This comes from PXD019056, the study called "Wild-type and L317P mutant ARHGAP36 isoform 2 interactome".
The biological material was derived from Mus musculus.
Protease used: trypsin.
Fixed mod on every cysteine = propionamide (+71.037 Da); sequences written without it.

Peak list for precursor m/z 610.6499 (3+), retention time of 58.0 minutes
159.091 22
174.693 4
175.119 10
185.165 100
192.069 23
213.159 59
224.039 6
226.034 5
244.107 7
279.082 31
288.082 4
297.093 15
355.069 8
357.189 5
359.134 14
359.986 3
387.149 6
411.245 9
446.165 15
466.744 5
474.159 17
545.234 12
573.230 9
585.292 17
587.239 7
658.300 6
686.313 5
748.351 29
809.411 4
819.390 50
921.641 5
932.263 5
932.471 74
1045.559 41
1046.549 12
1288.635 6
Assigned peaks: 175.119 [y1] | 411.245 [y3] | 585.292 [y4] | 748.351 [y5] | 819.390 [y6] | 932.471 [y7] | 466.744 [y7^2] | 1045.559 [y8] | 213.159 [b2] | 185.165 [a2] | 244.107 [internal GW] | 288.082 [internal DDG] | 357.189 [internal GWI] | 359.134 [internal DGW] | 387.149 [internal VDDG] | 474.159 [internal DDGW] | 159.091 [imm(W)]
Leading candidate: VLVDDGWILAYCHVR (very high)
Mods: only the fixed ones
Molecular formula: C84H128N22O22S
Mass error: -0.8 ppm
Cleavages seen: 8 of 14
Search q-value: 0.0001
Protein's organism: Mus musculus
Observed mass: 1828.928 Da